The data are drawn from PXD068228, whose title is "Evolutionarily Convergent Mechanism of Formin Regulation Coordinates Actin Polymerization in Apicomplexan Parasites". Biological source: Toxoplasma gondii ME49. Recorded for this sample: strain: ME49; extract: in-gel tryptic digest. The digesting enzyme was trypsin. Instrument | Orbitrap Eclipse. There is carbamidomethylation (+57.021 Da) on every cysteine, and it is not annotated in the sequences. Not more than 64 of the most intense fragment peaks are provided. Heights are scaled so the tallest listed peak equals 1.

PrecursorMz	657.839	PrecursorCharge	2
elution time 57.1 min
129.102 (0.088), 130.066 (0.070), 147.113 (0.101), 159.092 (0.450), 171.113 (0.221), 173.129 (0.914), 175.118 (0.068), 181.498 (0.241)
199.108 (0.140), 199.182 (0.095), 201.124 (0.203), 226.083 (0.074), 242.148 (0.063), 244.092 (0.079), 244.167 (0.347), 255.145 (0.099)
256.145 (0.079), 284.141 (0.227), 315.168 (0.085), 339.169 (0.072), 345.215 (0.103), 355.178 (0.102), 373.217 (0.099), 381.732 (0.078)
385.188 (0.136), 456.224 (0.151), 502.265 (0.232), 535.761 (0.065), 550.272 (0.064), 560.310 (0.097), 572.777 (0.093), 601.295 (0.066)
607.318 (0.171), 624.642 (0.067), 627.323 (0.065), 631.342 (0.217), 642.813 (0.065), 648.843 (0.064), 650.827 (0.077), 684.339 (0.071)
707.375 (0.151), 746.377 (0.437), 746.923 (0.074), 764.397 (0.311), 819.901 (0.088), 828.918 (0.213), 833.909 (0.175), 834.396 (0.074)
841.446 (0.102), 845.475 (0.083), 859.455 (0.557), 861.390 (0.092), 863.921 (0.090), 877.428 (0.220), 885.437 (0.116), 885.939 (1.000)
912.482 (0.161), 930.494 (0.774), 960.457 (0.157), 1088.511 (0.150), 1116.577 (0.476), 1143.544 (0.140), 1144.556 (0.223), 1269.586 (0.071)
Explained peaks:
129.102: y1-H2O
147.113: y1
159.092: Imm-W
171.113: a2
199.108: b2
244.167: y2
256.145: internal-PW-CO
284.141: internal-PW
345.215: y3
355.178: internal-PWA
385.188: b3
456.224: b4
550.272: y11-NH3²⁺
560.310: y6
607.318: y12²⁺
631.342: y7
648.843: precursor-H2O²⁺
684.339: b6
746.377: y8
841.446: y9-H2O
859.455: y9
912.482: y10-H2O
930.494: y10
1116.577: y11
Peptide candidates:
- TPWALDASGATPK, firm
Modified residues: none; Chemical formula: C59H91N15O19; Monoisotopic mass: 1313.6616 Da; Share of listed intensity explained: 45%; Bond coverage: 10 of 12; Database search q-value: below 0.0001; Protein match: Uncharacterized protein (TGME49_243460, S8FA25); Protein positions: 152-164; Taxon: Toxoplasma gondii; Observed mass: 1313.663 Da; Order not shown by the fragments: S8-A10